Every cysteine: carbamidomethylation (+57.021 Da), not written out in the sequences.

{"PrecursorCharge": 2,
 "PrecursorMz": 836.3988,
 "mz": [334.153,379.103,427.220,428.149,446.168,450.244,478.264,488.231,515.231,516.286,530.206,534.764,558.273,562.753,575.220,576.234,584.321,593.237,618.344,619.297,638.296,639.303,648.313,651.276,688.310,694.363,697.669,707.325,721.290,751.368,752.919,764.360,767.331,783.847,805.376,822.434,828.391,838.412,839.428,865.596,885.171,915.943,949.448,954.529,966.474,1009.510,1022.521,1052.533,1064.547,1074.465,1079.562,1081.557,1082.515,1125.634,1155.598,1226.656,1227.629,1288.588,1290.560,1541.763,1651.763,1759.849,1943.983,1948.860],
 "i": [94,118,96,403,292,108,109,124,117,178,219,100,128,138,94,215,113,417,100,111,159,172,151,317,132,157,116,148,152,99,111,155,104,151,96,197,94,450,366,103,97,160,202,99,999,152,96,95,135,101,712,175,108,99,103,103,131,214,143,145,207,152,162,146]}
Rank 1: DGSWFIQSLCSMLK
Confidence: 0.90
Competing matches: -
Modifications: only the fixed ones
Elemental formula: C74H114N18O22S2
Monoisotopic mass: 1670.7796 Da
Intensity explained: 35%
Backbone bonds with an ion: 6 of 13
Source protein: Caspase-3 (Casp3, P70677)
Position in protein: 211-224
Organism: Mus musculus
Observed mass: 1670.783 Da
Stretches of unproven order: D1-W4, S8-L9, S11-K14
Peak labels:
- 428.15: b4-H2O
- 446.17: b4
- 478.26: y4
- 575.22: b5-H2O
- 593.24: b5
- 638.30: y5
- 688.31: b6-H2O
- 838.41: y7
- 949.45: y8-NH3
- 966.47: y8
- 1079.56: y9

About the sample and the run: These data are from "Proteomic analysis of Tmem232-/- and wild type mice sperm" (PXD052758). This sample is of Mus musculus origin. Conditions of this sample: material: sperm from caudal epididymis; time: 8 weeks old; multiplexed genotypes: Tmem232 knockout and wild type. The protein sample was treated with trypsin for digestion. Mass spectrometer used: timsTOF Pro. Where isotope peaks gave a fragment's charge, it was converted to its singly charged m/z.